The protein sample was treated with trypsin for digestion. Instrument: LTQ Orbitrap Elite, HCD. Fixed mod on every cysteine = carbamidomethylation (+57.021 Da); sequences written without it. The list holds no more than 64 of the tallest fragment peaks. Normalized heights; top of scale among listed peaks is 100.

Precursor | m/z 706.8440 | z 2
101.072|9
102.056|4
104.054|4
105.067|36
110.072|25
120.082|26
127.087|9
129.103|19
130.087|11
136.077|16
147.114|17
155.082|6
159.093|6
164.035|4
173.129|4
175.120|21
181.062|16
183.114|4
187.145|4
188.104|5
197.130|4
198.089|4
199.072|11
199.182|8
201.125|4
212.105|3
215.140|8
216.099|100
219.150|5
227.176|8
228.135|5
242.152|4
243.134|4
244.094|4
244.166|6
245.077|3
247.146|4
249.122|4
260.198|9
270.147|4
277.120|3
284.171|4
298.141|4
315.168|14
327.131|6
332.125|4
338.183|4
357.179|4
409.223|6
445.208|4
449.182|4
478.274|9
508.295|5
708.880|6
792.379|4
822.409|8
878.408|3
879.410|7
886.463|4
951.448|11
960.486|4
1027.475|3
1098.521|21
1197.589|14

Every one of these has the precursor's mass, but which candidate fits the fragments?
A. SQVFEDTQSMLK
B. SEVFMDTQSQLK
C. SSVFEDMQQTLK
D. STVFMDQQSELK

A (SQVFEDTQSMLK). The number of matched b and y ions is 9 for A, 2 for B, 2 for C and 2 for D.

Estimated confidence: near certain
Identified fragments:
y1	147.11
y2	260.20
y4	478.27
y7	822.41
y8	951.45
y9	1098.52
y10	1197.59
b2	216.10
b3	315.17
y1-H2O	129.10
y1-NH3	130.09
b2-H2O	198.09
b2-NH3	199.07
b3-NH3	298.14
b4-NH3	445.21
a2	188.10
internal-VF-CO	219.15
internal-QV	228.14
internal-ED	245.08
internal-VF	247.15
internal-FE-CO	249.12
internal-FE	277.12
immonium Q	101.07
immonium E	102.06
immonium M	104.05
immonium F	120.08